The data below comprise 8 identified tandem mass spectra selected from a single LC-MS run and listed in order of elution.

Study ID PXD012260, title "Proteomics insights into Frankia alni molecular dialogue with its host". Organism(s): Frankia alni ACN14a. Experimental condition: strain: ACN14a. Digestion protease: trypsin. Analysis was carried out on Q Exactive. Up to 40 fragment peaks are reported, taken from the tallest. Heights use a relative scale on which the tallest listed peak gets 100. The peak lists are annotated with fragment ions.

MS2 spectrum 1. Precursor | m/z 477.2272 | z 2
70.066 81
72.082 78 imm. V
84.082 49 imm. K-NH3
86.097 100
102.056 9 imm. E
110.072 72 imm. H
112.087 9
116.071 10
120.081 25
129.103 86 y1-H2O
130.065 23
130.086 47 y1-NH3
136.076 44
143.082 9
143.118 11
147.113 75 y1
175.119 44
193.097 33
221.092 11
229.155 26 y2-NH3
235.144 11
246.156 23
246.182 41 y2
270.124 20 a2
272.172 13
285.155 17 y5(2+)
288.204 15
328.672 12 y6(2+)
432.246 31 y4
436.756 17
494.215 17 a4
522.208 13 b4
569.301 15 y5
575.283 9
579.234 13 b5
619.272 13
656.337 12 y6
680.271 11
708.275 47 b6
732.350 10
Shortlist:
1) (-17.03)-QWSHGEVK: secure, 99%
Precursor mass error: -0.5 ppm; Measured neutral mass: 952.440 Da

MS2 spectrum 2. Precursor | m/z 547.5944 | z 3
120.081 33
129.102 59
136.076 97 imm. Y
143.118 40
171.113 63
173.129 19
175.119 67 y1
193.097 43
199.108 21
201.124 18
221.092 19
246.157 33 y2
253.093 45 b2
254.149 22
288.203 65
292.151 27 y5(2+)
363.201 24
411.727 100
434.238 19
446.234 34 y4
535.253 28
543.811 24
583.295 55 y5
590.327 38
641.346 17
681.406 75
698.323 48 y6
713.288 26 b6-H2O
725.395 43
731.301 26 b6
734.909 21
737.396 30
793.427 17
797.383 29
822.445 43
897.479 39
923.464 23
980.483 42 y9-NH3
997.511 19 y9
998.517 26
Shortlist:
1) HDYDLSIVDHAEAR: secure, 99%
Precursor mass error: +1.4 ppm; Measured neutral mass: 1639.761 Da
Another precursor seems to contribute: IGGEFGVTTGR (2+, m/z 547.29): b2 171.11, y4 434.24, y6 590.33, y7 737.40, y9 923.46

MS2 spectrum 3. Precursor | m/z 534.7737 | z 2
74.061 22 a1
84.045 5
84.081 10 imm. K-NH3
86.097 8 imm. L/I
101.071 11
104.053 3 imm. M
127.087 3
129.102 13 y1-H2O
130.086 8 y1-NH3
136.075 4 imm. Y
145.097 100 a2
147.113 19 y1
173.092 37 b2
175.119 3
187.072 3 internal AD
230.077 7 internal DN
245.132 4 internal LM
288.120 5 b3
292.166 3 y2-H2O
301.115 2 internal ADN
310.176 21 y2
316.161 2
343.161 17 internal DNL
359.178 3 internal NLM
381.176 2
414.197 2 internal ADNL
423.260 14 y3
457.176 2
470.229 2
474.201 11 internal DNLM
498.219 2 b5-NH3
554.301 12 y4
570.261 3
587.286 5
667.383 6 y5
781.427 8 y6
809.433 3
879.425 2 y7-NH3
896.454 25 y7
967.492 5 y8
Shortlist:
1) TADNLMLYK: secure, 99%
Precursor mass error: +0.7 ppm; Measured neutral mass: 1067.533 Da

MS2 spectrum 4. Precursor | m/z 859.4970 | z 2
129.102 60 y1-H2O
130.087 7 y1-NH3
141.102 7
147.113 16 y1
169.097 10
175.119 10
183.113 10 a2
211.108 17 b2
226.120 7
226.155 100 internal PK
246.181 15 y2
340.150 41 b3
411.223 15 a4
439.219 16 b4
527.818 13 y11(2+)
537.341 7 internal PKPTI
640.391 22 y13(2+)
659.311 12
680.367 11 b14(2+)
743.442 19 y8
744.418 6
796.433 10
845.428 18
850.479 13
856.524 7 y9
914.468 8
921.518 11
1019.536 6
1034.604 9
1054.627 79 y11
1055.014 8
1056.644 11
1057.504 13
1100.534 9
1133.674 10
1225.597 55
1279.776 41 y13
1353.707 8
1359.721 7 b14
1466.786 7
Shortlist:
1) (-17.03)-QVEVPKPTIGAGQALVK: secure, 99%
Precursor mass error: +1.2 ppm; Measured neutral mass: 1716.979 Da
Another precursor seems to contribute: LGPAMATGNTVVLKPAPDTPWNATR (3+, m/z 860.12): y1 175.12, y7 845.43, y9 1057.50, y11 1225.60, y13 1466.79

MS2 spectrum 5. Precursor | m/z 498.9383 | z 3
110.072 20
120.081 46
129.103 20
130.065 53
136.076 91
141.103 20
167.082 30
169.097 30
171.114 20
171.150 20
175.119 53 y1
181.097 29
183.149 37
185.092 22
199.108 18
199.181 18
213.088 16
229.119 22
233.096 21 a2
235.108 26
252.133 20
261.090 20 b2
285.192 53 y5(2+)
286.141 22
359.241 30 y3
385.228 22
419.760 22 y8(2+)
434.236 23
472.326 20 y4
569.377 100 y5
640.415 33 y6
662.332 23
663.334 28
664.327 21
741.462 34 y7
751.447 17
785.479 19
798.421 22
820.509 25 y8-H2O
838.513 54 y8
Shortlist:
1) EMIDPAPTAPLAIR: secure, 99%
Precursor mass error: +1.2 ppm; Measured neutral mass: 1493.793 Da

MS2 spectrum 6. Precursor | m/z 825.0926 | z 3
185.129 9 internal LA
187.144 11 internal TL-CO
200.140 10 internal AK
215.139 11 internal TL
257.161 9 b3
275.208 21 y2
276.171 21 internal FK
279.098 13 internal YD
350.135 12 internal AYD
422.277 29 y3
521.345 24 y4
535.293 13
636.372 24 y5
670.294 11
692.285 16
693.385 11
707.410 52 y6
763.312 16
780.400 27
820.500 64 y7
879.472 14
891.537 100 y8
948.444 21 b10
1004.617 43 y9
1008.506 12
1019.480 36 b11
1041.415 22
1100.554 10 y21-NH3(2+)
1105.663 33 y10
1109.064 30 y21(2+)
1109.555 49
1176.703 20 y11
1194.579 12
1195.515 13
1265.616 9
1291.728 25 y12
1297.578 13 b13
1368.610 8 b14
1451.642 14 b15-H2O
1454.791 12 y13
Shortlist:
1) GAKPGTYSGEAYDATLALADVFKK: secure, 99%
Precursor mass error: +0.9 ppm; Measured neutral mass: 2472.256 Da

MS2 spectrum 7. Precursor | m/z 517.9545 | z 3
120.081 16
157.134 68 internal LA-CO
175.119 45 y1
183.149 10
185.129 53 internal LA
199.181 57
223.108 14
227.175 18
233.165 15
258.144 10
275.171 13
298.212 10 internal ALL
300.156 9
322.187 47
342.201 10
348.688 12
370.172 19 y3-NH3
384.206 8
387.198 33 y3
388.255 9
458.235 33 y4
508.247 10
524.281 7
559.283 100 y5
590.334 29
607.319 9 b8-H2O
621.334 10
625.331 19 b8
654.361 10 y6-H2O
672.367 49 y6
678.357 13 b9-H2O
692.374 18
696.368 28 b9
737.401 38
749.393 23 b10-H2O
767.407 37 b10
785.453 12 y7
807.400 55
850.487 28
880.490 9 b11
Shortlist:
1) TPAGGAGLAALLTAPDR: secure, 99%
Precursor mass error: +0.0 ppm; Measured neutral mass: 1550.842 Da
Another precursor seems to contribute: LLDALADFR (2+, m/z 517.29): b2 227.18, y2 322.19, b3 342.20, y5 621.33, y6 692.37, y7 807.40

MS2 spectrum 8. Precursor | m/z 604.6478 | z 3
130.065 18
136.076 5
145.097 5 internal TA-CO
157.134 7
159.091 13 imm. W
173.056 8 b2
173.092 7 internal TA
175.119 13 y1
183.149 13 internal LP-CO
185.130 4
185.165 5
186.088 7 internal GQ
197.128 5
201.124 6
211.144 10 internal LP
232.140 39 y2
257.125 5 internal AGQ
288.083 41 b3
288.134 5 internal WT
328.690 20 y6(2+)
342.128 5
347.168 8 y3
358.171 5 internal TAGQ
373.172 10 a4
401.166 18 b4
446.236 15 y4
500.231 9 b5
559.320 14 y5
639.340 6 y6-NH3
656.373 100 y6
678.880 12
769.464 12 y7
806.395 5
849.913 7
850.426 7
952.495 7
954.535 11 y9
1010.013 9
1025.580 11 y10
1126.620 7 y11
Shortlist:
1) DGDLVWTAGQLPLVDGR: secure, 99%
Precursor mass error: +0.1 ppm; Measured neutral mass: 1810.922 Da